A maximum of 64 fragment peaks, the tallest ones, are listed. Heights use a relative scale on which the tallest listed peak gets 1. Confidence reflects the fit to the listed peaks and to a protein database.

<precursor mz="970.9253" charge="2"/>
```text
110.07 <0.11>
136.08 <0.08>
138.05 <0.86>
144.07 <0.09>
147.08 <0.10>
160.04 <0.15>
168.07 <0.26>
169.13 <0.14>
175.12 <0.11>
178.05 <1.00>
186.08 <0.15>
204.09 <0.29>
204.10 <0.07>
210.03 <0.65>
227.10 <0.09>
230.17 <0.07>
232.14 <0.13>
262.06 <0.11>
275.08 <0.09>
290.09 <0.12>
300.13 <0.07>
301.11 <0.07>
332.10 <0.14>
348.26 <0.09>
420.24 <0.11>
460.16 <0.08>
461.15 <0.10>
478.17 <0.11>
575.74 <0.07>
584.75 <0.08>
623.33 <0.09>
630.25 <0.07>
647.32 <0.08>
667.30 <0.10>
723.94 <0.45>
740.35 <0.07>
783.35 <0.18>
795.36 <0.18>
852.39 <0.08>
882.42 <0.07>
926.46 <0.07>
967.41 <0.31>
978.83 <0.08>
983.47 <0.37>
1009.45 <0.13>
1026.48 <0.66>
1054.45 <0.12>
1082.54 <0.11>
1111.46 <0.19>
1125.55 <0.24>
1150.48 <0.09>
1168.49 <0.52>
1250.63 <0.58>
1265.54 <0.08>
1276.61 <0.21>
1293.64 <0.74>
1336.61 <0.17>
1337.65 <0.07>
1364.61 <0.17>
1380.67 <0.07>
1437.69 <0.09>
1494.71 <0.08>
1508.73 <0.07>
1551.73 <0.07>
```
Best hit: [TMTpro]-DSC[Carbamidomethyl]QGDSGGPVVC[Carbamidomethyl]NGQ
Confidence: high, 99%
Chemical formula: C69[13C]7H122N22[15N]2O31S2; Calculated monoisotopic mass: 1939.8325 Da; Mass error: +1.8 ppm; Explained intensity: 22%; Residues the ladder does not order: S2-C3, C13-N14
Annotation: 147.08 -> y1, 204.10 -> y2, 300.13 -> y3-H2O, 301.11 -> y3-NH3, 420.24 -> b1, 460.16 -> y4-H2O, 461.15 -> y4-NH3, 478.17 -> y4, 667.30 -> b3, 795.36 -> b4, 852.39 -> b5, 967.41 -> b6, 1054.45 -> b7, 1111.46 -> b8, 1150.48 -> b9-H2O, 1168.49 -> b9, 1265.54 -> b10, 1336.61 -> a11, 1364.61 -> b11

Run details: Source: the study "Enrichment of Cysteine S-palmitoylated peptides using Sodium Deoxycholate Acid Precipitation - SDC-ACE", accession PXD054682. Species listed for the study: Acyrthosiphon pisum and Mus musculus. Digestion of the proteins employed trypsin. Fragment ions were generated by HCD.